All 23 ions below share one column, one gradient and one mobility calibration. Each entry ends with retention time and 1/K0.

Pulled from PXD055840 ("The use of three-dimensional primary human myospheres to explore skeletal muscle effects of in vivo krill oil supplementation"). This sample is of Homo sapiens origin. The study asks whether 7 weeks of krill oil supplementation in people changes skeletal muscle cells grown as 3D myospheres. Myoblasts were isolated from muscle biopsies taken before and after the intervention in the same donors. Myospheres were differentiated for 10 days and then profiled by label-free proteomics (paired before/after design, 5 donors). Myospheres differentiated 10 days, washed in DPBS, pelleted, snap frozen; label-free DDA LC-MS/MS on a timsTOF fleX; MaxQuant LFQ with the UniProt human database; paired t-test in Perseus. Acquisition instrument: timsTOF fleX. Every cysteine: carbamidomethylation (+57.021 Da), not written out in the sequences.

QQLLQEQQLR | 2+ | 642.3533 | 18.9 min | 0.896
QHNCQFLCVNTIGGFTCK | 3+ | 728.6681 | 29.1 min | 0.880
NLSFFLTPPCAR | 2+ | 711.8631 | 36.1 min | 0.959
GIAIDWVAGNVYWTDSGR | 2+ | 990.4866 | 39.3 min | 1.139
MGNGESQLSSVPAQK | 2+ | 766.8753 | 16.9 min | 0.975
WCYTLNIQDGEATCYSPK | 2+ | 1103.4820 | 31.2 min | 1.163
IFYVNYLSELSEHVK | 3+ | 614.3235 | 36.6 min | 0.867
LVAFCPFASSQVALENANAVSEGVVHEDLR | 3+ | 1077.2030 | 39.2 min | 1.060
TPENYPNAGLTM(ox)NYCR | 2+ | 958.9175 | 20.1 min | 1.078
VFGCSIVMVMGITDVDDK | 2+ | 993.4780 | 40.2 min | 1.147
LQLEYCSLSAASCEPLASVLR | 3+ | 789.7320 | 38.2 min | 0.905
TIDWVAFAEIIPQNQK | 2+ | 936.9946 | 41.8 min | 1.121
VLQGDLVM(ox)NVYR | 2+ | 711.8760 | 25.5 min | 0.952
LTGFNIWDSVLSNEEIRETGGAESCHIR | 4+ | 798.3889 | 36.1 min | 0.972
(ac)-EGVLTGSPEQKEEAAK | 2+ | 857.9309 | 21.6 min | 1.036
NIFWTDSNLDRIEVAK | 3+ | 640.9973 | 32.5 min | 0.873
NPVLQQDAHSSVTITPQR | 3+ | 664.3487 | 18.1 min | 0.900
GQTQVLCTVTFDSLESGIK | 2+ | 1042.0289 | 35.3 min | 1.154
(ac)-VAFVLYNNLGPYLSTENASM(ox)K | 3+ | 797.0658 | 18.6 min | 0.975
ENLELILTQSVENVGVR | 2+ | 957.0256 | 40.6 min | 1.125
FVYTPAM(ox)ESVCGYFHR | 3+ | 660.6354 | 28.6 min | 0.890
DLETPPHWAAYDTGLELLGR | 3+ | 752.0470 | 37.8 min | 0.975
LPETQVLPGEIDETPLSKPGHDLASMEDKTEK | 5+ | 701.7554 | 29.3 min | 0.908